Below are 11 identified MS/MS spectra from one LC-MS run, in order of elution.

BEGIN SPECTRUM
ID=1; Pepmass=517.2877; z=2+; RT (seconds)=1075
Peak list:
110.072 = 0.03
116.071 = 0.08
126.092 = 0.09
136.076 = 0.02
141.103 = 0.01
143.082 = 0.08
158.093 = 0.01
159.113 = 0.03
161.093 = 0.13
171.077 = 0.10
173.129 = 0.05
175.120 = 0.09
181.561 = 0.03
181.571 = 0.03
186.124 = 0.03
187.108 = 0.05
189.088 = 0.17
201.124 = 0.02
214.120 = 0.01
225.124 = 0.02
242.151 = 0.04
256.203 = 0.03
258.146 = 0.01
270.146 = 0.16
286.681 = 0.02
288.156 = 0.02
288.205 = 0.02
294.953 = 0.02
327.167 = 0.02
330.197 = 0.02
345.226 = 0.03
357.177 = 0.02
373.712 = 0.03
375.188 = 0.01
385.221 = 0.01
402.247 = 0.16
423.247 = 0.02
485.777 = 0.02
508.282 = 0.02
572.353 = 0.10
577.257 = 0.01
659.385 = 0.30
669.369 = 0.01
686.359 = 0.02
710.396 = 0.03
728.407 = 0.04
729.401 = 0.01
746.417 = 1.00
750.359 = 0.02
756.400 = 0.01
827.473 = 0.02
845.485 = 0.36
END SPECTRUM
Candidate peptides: {"STVSSK(ac)GGIR": "99%"}
Peaks accounted for:
| m/z | ion |
|---|---|
| 175.120 | y1 |
| 288.205 | y2 |
| 345.226 | y3 |
| 402.247 | y4 |
| 572.353 | y5 |
| 286.681 | y5^2 |
| 659.385 | y6 |
| 330.197 | y6^2 |
| 746.417 | y7 |
| 373.712 | y7^2 |
| 845.485 | y8 |
| 423.247 | y8^2 |
| 189.088 | b2 |
| 288.156 | b3 |
| 375.188 | b4 |
| 158.093 | y1-NH3 |
| 385.221 | y4-NH3 |
| 728.407 | y7-H2O |
| 827.473 | y8-H2O |
| 171.077 | b2-H2O |
| 270.146 | b3-H2O |
| 357.177 | b4-H2O |
| 161.093 | a2 |
| 508.282 | p-H2O^2 |
| 159.113 | int VS-CO |
| 173.129 | int TV-CO |
| 187.108 | int VS |
| 201.124 | int TV |
| 258.146 | int SK(ac) |
| 126.092 | K(ac)-NH3 immonium |

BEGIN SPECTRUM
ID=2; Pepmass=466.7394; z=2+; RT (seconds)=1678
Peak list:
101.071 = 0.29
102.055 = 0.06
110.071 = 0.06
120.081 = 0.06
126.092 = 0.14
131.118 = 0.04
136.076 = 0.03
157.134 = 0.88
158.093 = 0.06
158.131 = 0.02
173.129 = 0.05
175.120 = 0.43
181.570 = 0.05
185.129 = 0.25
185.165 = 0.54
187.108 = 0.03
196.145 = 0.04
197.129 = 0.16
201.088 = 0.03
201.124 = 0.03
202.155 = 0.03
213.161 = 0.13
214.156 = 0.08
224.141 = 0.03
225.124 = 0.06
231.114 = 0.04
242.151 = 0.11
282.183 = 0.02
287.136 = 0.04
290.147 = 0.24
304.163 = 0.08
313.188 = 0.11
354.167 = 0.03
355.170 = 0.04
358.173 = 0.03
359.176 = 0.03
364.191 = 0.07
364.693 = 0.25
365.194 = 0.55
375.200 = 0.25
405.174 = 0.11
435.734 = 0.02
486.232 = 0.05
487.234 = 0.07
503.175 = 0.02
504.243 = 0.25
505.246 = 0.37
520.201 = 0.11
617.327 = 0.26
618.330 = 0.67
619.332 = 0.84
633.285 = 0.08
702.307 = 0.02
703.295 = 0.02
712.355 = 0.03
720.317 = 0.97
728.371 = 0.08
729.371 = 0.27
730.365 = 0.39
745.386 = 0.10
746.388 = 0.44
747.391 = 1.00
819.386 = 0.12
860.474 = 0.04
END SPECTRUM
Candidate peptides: {"LVSLDDDR": "99%"}
Peaks accounted for:
| m/z | ion |
|---|---|
| 175.120 | y1 |
| 290.147 | y2 |
| 405.174 | y3 |
| 520.201 | y4 |
| 633.285 | y5 |
| 720.317 | y6 |
| 819.386 | y7 |
| 213.161 | b2 |
| 158.093 | y1-NH3 |
| 503.175 | y4-NH3 |
| 702.307 | y6-H2O |
| 703.295 | y6-NH3 |
| 282.183 | b3-H2O |
| 185.165 | a2 |
Likely co-fragmented peptide: ALQLEAER [z=2] - b2 185.129, y2 304.163, b3 313.188, y3 375.200, y4 504.243, y5 617.327, y6 745.386

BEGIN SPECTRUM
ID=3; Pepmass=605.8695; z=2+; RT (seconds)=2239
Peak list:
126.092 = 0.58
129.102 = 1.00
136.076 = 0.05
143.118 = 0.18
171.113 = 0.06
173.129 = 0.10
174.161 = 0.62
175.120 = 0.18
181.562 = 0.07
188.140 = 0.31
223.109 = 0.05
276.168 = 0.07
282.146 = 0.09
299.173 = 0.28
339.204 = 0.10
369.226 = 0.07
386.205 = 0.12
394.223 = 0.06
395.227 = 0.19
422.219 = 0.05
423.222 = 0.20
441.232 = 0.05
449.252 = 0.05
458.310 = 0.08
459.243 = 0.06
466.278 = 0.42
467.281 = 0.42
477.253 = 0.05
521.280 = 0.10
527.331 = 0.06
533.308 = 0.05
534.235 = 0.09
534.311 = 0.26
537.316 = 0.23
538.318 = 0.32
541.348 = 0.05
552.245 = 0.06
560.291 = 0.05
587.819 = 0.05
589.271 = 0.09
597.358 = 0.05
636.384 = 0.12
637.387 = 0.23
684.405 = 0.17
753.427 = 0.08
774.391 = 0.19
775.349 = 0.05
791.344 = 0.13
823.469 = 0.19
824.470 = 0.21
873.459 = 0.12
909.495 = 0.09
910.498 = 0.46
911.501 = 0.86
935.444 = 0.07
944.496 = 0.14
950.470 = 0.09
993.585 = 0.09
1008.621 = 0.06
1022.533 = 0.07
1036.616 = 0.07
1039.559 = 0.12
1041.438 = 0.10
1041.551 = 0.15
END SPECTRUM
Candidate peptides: {"SIK(ac)RPELGLR": "85%", "(ac)-SIKRPELGLR": "5%"}
Same sequence; the site is what is uncertain.
Peaks accounted for (top candidate):
| m/z | ion |
|---|---|
| 175.120 | y1 |
| 458.310 | y4 |
| 684.405 | y6 |
| 527.331 | b4 |
| 753.427 | b6 |
| 1036.616 | b9 |
| 993.585 | y8-NH3 |
| 173.129 | a2 |
| 1008.621 | a9 |
| 597.358 | p-NH3^2 |
| 126.092 | K(ac)-NH3 immonium |
| 143.118 | K(ac) immonium |

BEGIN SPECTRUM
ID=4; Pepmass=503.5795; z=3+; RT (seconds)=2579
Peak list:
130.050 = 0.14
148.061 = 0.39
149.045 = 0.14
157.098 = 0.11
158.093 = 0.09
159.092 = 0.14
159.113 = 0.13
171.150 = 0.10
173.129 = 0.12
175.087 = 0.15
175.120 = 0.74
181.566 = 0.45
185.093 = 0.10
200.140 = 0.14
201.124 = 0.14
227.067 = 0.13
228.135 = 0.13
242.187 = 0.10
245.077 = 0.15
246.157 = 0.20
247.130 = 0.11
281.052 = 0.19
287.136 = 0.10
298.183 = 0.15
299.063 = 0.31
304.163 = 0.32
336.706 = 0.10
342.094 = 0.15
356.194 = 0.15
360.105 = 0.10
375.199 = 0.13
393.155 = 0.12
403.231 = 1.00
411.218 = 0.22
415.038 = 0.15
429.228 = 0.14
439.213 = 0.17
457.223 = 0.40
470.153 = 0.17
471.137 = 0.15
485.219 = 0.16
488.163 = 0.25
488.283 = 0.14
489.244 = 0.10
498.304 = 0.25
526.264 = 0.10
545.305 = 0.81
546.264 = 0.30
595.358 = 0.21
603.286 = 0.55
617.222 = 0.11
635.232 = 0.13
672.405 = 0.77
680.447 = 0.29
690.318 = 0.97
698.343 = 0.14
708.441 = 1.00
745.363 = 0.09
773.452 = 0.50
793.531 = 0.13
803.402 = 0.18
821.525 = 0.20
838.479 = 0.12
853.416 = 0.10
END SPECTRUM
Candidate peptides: {"QDDEFTTK(ac)VVER": "99%"}
Peaks accounted for:
| m/z | ion |
|---|---|
| 175.120 | y1 |
| 304.163 | y2 |
| 403.231 | y3 |
| 672.405 | y5 |
| 336.706 | y5^2 |
| 773.452 | y6 |
| 488.163 | b4 |
| 635.232 | b5 |
| 603.286 | b10^2 |
| 158.093 | y1-NH3 |
| 287.136 | y2-NH3 |
| 227.067 | b2-NH3 |
| 342.094 | b3-NH3 |
| 470.153 | b4-H2O |
| 471.137 | b4-NH3 |
| 617.222 | b5-H2O |
| 360.105 | int DDE |

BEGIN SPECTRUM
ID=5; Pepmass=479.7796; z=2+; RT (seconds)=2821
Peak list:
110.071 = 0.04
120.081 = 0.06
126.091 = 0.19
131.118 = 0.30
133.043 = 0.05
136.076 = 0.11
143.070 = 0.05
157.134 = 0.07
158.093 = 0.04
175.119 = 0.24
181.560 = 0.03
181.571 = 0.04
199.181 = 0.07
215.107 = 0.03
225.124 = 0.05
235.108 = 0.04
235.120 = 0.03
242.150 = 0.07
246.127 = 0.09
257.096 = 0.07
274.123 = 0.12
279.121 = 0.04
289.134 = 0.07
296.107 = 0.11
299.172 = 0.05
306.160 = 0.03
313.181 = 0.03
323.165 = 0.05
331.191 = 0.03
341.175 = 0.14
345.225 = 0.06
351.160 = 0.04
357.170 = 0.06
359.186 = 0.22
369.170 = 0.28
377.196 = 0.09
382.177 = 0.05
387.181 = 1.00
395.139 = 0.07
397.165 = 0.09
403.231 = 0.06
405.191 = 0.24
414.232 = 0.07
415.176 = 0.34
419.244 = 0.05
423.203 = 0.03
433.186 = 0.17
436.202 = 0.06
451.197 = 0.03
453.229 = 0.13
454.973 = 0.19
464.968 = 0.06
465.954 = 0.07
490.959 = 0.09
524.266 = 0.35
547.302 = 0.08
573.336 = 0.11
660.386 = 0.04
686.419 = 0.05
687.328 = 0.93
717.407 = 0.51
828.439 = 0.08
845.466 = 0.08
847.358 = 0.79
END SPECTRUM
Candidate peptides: {"LQGIQMLR": "90%"}
Peaks accounted for:
| m/z | ion |
|---|---|
| 175.119 | y1 |
| 419.244 | y3 |
| 547.302 | y4 |
| 660.386 | y5 |
| 717.407 | y6 |
| 845.466 | y7 |
| 242.150 | b2 |
| 299.172 | b3 |
| 158.093 | y1-NH3 |
| 828.439 | y7-NH3 |
| 225.124 | b2-NH3 |

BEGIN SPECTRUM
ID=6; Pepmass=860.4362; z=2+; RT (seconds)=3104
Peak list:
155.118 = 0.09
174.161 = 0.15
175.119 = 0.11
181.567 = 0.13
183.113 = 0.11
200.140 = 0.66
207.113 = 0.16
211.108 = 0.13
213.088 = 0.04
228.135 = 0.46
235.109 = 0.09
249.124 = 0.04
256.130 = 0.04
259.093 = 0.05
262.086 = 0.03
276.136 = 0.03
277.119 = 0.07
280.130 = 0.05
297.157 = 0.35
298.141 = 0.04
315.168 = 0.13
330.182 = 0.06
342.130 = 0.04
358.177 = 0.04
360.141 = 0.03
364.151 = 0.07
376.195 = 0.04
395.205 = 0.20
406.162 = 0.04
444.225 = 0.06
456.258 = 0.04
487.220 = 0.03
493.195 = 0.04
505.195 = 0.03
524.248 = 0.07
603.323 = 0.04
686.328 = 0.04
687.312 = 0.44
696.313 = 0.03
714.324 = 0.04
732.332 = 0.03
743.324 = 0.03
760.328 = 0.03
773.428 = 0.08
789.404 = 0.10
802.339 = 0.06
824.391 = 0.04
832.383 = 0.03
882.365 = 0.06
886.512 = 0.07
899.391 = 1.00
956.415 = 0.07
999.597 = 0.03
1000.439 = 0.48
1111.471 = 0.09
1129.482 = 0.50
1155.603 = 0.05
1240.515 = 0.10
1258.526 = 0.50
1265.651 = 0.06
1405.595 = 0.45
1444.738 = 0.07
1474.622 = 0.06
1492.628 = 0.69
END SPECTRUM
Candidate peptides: {"FQGC(cam)NNLIK(ac)NISNR": "90%"}
Peaks accounted for:
| m/z | ion |
|---|---|
| 175.119 | y1 |
| 376.195 | y3 |
| 603.323 | y5 |
| 773.428 | y6 |
| 886.512 | y7 |
| 999.597 | y8 |
| 1444.738 | y12 |
| 276.136 | b2 |

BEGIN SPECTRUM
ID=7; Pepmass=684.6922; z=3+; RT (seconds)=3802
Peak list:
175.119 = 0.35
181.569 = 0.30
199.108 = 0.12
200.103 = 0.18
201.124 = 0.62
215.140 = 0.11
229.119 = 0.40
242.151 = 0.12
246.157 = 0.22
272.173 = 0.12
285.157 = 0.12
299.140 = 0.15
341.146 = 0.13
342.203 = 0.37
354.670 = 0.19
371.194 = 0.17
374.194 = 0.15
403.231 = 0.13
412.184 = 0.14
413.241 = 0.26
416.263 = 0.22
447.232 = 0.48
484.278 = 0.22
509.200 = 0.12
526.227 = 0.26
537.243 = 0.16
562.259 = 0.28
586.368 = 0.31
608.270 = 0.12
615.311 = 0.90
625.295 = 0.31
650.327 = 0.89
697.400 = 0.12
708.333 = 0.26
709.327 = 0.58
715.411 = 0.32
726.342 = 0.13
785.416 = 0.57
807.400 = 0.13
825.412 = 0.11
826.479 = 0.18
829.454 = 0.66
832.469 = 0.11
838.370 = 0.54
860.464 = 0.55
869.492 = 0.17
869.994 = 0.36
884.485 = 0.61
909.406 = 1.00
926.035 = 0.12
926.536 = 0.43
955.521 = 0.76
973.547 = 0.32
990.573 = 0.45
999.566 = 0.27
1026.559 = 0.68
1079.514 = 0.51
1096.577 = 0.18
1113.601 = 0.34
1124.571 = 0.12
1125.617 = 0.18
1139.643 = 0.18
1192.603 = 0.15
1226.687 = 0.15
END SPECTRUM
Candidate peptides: {"VHGDQLPLIK(ac)AEFDGTNR": "99%"}
Peaks accounted for:
| m/z | ion |
|---|---|
| 175.119 | y1 |
| 447.232 | y4 |
| 562.259 | y5 |
| 709.327 | y6 |
| 838.370 | y7 |
| 909.406 | y8 |
| 1079.514 | y9 |
| 1192.603 | y10 |
| 537.243 | b5 |
| 650.327 | b6 |
| 374.194 | b7^2 |
| 860.464 | b8 |
| 973.547 | b9 |
| 832.469 | a8 |
| 371.194 | int K(ac)AE |
| 484.278 | int IK(ac)AE |

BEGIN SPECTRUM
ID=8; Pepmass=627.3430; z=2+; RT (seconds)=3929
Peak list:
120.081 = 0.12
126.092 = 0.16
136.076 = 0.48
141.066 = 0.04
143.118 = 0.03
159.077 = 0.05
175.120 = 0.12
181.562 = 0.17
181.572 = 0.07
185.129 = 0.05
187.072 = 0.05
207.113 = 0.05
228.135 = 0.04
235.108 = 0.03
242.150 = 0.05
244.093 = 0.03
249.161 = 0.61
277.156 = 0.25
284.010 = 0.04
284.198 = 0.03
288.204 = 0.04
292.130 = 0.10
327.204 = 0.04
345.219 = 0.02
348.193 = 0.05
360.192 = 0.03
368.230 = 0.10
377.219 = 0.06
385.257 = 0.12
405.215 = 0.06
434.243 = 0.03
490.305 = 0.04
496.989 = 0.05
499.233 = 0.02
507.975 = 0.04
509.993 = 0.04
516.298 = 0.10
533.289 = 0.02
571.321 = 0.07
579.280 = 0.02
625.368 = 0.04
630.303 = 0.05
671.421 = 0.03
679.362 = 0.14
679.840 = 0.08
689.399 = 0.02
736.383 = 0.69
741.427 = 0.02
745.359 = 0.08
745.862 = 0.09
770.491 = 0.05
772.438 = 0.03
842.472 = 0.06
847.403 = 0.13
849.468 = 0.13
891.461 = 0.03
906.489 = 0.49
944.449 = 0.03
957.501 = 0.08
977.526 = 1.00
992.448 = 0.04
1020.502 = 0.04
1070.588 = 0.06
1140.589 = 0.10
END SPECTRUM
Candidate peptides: {"LYAGLGYMPIR": "99%"}
Peaks accounted for:
| m/z | ion |
|---|---|
| 175.120 | y1 |
| 288.204 | y2 |
| 385.257 | y3 |
| 516.298 | y4 |
| 679.362 | y5 |
| 736.383 | y6 |
| 849.468 | y7 |
| 906.489 | y8 |
| 977.526 | y9 |
| 1140.589 | y10 |
| 277.156 | b2 |
| 348.193 | b3 |
| 405.215 | b4 |
| 368.230 | y3-NH3 |
| 249.161 | a2 |
| 377.219 | a4 |
| 207.113 | int YA-CO |
| 228.135 | int GLG |
| 235.108 | int YA |
| 242.150 | int AGL |
| 292.130 | int YAG |
| 136.076 | Y immonium |

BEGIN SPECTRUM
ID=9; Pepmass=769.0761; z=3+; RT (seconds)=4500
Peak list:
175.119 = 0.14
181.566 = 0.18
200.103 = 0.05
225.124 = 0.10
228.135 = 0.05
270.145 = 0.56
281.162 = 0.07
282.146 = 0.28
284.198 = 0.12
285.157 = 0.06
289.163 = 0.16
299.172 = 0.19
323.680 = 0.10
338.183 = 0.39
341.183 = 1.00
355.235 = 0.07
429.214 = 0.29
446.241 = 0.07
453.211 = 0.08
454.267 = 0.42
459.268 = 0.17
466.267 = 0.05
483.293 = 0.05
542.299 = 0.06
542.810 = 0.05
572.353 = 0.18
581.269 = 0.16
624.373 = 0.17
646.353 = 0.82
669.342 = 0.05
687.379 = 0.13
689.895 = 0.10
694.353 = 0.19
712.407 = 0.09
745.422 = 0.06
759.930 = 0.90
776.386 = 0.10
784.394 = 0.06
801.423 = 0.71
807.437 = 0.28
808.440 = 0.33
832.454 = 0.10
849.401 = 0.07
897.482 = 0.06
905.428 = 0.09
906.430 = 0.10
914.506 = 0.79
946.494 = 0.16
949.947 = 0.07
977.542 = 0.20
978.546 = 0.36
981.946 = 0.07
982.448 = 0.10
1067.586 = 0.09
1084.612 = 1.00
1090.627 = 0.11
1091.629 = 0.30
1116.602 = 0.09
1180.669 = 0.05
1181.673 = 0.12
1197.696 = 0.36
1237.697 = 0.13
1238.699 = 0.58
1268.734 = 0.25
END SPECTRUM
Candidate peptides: {"ISDFESGLLGK(ac)GLNSVPSSTVR": "85%"}
Peaks accounted for:
| m/z | ion |
|---|---|
| 175.119 | y1 |
| 646.353 | y6 |
| 323.680 | y6^2 |
| 745.422 | y7 |
| 832.454 | y8 |
| 946.494 | y9 |
| 1116.602 | y11 |
| 849.401 | b8 |

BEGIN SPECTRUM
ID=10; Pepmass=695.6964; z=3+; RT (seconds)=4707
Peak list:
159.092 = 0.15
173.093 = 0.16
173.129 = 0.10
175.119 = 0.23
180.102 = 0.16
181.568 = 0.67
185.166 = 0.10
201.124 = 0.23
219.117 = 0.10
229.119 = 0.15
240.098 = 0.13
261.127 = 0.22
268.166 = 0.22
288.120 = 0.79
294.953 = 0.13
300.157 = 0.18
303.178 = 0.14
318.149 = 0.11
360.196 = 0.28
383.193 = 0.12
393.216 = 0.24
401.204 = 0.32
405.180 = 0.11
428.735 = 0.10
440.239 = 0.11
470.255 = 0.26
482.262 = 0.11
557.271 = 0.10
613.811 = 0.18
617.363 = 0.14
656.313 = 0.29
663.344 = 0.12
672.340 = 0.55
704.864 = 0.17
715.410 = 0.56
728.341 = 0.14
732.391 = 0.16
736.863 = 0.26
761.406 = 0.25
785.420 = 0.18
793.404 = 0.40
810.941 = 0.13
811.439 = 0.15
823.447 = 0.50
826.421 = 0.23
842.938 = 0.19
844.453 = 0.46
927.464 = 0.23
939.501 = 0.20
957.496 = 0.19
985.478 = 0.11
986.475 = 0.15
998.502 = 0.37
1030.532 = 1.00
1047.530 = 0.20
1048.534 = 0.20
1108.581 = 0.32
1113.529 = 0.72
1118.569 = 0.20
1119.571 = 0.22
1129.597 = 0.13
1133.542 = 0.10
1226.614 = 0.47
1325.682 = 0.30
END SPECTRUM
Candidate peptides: {"TADLVLM(ox)VLDATK(ac)SEHQR": "99%"}
Peaks accounted for:
| m/z | ion |
|---|---|
| 175.119 | y1 |
| 303.178 | y2 |
| 440.239 | y3 |
| 656.313 | y5 |
| 826.421 | y6 |
| 927.464 | y7 |
| 998.502 | y8 |
| 1113.529 | y9 |
| 557.271 | y9^2 |
| 1226.614 | y10 |
| 613.811 | y10^2 |
| 1325.682 | y11 |
| 663.344 | y11^2 |
| 736.863 | y12^2 |
| 793.404 | y13^2 |
| 842.938 | y14^2 |
| 173.093 | b2 |
| 288.120 | b3 |
| 401.204 | b4 |
| 704.864 | y12-CH4SO^2 |
| 761.406 | y13-CH4SO^2 |
| 810.941 | y14-CH4SO^2 |
| 383.193 | b4-H2O |
| 482.262 | b5-H2O |
| 300.157 | int ADL |
| 360.196 | int VLM(ox) |
| 811.439 | y14-CH4SO^2 M+1 |

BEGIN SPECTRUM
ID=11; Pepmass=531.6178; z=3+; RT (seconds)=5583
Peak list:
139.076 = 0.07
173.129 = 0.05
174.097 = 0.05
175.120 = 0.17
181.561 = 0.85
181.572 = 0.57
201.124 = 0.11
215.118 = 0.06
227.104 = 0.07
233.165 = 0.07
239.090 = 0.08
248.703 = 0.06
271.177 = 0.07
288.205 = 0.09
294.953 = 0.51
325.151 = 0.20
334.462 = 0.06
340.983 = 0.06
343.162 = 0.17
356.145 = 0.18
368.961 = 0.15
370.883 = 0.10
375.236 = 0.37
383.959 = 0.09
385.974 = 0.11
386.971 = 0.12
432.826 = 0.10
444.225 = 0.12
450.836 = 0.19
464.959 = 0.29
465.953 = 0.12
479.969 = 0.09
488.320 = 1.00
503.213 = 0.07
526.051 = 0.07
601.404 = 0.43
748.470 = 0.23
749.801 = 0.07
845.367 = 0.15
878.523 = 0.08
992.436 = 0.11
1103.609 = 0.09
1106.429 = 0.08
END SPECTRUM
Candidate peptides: {"EVNFPEEFILSIR": "99%"}
Peaks accounted for:
| m/z | ion |
|---|---|
| 175.120 | y1 |
| 288.205 | y2 |
| 375.236 | y3 |
| 488.320 | y4 |
| 601.404 | y5 |
| 748.470 | y6 |
| 1103.609 | y9 |
| 343.162 | b3 |
| 845.367 | b7 |
| 992.436 | b8 |
| 271.177 | y2-NH3 |
| 325.151 | b3-H2O |
| 201.124 | a2 |
| 227.104 | int PE |
| 356.145 | int PEE |
| 503.213 | int FPEE |

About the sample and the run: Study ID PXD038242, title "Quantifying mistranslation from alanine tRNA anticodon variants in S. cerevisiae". The sample was prepared from Saccharomyces cerevisiae. Enzymatic digestion was performed using trypsin. Acquisition details: instrument Orbitrap Eclipse, fragmentation HCD.